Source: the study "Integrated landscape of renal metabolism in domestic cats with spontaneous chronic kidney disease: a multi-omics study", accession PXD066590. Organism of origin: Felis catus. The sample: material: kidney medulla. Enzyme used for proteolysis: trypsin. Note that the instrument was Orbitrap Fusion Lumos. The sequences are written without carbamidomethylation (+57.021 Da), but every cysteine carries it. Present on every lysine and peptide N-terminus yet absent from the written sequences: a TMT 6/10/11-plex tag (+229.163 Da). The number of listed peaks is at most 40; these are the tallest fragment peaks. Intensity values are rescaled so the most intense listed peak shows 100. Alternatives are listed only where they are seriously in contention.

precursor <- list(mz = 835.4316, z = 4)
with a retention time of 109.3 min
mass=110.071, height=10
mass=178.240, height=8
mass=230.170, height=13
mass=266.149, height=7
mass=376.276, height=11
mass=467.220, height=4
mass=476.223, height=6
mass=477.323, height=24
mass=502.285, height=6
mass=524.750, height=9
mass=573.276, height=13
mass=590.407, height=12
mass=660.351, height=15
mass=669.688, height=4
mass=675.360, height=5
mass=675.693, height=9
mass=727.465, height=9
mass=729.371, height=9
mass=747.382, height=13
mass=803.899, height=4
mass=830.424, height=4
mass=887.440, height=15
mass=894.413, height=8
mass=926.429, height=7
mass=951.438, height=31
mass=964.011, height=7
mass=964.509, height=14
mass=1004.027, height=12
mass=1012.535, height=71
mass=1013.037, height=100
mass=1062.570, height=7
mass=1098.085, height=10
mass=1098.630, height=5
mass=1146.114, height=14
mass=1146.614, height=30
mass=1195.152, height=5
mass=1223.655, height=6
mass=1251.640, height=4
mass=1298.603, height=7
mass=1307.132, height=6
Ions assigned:
110.07 imm. H
230.17 cleaved tag
266.15 internal PPA
376.28 y1
477.32 y2
502.29 b3
590.41 y3
660.35 b5
675.36 y15^3
675.69 y15^3 M+1
727.47 y4
729.37 b6-18
747.38 b6
830.42 b7-64
887.44 b8-64
894.41 b7
951.44 b8
964.01 y14^2
964.51 y14^2 M+1
1004.03 y15-17^2
1012.54 y15^2
1013.04 y15^2 M+1
1098.63 y7
1146.11 y18^2
1146.61 y18^2 M+1
Best hit: SGQTGSM[Oxidation]GPPAVPPSFRPEDELEHLTK (confidence 99%)
Intensity explained: 82%
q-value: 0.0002
Neutral mass: 3337.697 Da
Stretches of unproven order: S1-Q3, T4-G5, P10-V12, P14-D20, E21-E23